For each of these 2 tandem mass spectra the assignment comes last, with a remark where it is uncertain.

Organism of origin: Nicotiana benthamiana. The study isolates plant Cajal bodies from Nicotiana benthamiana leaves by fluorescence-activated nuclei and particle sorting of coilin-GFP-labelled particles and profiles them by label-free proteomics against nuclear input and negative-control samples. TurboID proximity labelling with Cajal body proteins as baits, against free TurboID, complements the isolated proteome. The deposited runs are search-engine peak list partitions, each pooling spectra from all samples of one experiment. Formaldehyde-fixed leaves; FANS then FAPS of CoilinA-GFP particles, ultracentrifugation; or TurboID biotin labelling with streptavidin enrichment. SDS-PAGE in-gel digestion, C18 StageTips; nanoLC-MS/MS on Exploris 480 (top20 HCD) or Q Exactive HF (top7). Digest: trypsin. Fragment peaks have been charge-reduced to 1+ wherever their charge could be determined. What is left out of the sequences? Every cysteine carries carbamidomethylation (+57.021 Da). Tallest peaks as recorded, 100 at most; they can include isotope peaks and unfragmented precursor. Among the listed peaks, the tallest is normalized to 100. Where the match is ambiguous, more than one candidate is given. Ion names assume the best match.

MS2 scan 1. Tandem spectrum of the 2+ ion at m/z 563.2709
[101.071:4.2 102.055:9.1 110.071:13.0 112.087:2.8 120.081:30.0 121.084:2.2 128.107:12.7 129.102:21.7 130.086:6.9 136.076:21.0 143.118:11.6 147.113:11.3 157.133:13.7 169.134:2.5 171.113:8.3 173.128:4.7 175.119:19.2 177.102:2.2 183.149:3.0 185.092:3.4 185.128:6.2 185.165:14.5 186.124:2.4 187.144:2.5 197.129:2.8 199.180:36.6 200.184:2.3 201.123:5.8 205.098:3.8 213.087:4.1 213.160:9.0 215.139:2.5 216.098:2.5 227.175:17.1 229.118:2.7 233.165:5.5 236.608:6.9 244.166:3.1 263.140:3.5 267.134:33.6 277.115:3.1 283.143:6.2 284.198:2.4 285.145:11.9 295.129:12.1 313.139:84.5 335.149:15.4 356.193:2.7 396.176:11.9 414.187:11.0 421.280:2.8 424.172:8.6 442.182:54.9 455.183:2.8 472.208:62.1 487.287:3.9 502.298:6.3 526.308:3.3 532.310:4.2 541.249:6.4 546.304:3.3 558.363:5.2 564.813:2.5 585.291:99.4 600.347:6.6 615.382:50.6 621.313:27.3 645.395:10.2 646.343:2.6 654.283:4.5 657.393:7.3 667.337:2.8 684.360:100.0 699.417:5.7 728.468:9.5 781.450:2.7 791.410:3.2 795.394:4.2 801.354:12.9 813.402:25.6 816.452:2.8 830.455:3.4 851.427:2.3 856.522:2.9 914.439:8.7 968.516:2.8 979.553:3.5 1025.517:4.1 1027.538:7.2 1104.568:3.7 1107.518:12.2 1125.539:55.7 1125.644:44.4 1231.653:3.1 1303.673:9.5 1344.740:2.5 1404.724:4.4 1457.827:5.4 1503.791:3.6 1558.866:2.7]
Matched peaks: -
Match: unidentified

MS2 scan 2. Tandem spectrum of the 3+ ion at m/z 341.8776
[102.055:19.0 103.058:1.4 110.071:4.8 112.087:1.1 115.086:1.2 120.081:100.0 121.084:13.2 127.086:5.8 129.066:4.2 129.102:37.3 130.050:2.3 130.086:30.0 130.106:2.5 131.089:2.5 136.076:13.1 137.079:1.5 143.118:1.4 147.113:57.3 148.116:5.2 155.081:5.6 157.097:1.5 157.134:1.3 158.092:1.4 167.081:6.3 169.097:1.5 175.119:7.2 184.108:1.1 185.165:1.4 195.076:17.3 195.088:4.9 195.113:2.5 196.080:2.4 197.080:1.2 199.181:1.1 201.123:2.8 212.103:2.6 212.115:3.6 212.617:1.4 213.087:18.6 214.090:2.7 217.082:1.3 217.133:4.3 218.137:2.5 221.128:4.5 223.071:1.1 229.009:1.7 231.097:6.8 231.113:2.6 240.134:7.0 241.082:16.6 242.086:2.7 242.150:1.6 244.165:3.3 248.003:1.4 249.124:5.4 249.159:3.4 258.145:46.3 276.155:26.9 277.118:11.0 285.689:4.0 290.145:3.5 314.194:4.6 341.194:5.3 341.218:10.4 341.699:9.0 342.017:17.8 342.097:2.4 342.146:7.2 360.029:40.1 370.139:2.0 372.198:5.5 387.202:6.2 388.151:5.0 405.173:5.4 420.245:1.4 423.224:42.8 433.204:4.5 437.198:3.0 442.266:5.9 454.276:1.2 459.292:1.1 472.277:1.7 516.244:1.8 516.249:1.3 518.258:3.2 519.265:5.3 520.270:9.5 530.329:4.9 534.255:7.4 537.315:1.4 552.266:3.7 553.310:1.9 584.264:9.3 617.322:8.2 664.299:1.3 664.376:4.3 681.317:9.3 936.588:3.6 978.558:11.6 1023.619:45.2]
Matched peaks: -
Match: no peptide assigned